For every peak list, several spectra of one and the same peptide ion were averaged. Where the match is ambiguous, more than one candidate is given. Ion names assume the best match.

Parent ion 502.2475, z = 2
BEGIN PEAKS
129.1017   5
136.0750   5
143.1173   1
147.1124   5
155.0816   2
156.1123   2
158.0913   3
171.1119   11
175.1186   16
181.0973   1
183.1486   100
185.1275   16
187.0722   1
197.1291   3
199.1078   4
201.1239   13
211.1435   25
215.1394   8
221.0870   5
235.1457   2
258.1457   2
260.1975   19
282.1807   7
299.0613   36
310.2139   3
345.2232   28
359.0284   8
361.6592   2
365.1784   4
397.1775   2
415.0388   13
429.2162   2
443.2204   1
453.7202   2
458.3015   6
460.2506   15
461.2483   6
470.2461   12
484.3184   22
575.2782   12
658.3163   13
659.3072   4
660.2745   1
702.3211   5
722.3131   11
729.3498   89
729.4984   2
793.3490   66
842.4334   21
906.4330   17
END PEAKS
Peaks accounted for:
143.12,GL-CO internal
158.09,y1-NH3+
171.11,GL internal
175.12,y1+
183.15,a2+
185.13,IA internal
211.14,b2+
282.18,b3+
345.22,y3+
361.66,y6++
365.18,y7-CH4SO++
397.18,y7++
429.22,b4+
443.22,y4-NH3+
453.72,y8++
460.25,y4+
461.25,y4+ isotope
470.25,parent-CH4SO++
575.28,y5+
658.32,y6-CH4SO+
722.31,y6+
729.35,y7-CH4SO+
793.35,y7+
842.43,y8-CH4SO+
906.43,y8+
Rank 1: PIAM(ox)DDGLR [confident, 99%]
Matched intensity: 73%
Cleavages seen: 7 of 8
Order not fixed by the main ion series: G7-L8

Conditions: The biological source of the sample is Escherichia coli. The technique used to fragment the peptides was HCD.